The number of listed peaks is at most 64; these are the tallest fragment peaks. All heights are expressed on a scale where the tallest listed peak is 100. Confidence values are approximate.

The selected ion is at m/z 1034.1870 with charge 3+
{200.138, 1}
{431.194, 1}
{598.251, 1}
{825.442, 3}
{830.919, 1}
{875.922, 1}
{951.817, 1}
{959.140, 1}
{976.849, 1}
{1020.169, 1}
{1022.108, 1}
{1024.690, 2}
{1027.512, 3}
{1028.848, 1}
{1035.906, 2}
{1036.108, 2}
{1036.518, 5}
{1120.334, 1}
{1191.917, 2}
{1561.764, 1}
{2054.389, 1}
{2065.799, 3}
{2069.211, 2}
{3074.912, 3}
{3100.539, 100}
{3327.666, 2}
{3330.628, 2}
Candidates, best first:
* NIILEEGKEILVGDVGQTVDDPYATFVK with a calcium ion in place of two protons (+37.947 Da) (unlocalised) 40%
Labelled peaks: a2 (200.138); y7 (825.442); b15^2+ (830.919); b14 (1561.764); parent (3100.539)

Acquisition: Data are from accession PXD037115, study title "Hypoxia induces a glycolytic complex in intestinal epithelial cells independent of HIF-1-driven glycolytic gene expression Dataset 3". The sample derives from Homo sapiens. The study asks how hypoxia promotes glycolysis beyond HIF-1-driven transcription of glycolytic enzymes. Rate-limiting glycolytic enzymes were immunoprecipitated from Caco-2 intestinal epithelial cells kept in normoxia or hypoxia (1% O2), and their interactomes were analysed by mass spectrometry. The proteins underwent trypsin digestion. Run on Q Exactive. Fragment m/z values are singly charged equivalents where a charge could be assigned, and as recorded otherwise.